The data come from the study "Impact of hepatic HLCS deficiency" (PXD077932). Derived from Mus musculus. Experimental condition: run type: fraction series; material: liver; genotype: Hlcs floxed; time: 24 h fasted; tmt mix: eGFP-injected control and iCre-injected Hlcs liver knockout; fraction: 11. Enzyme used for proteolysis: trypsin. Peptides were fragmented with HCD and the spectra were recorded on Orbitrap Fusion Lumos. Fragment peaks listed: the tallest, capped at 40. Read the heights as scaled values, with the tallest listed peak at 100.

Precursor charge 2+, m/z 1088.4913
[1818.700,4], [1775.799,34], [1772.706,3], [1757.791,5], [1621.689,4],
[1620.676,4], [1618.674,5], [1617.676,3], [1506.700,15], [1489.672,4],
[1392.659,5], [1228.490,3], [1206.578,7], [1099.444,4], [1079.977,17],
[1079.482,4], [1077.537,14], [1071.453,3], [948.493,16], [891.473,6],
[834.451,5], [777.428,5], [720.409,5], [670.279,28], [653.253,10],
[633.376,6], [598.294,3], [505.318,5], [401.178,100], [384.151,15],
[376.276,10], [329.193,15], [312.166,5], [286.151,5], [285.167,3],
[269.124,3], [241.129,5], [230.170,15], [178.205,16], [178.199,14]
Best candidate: REDPGDNWEEGGGGSGAEK(tmt)
Conf.: almost certain
Runners-up: none found
Intensity explained: 81%
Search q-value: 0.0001
Source protein: Protein CDV3 (Cdv3, Q4VAA2)
Protein's organism: Mus musculus
Stretches of unproven order: R1-E2, P4-D6, G16-A17
Matched peaks: {"230.170": "cleaved tag", "269.124": "b2-NH3", "286.151": "b2", "376.276": "y1", "384.151": "b3-NH3", "401.178": "b3", "505.318": "y2", "633.376": "y4", "653.253": "b6-NH3", "670.279": "b6", "720.409": "y5", "777.428": "y6", "834.451": "y7", "891.473": "y8", "948.493": "y9", "1071.453": "a9", "1077.537": "y10", "1079.482": "parent-H2O 2+", "1079.977": "parent-NH3 2+", "1099.444": "b9", "1206.578": "y11", "1228.490": "b10", "1392.659": "y12", "1489.672": "y13-NH3", "1506.700": "y13", "1757.791": "y16-H2O", "1775.799": "y16"}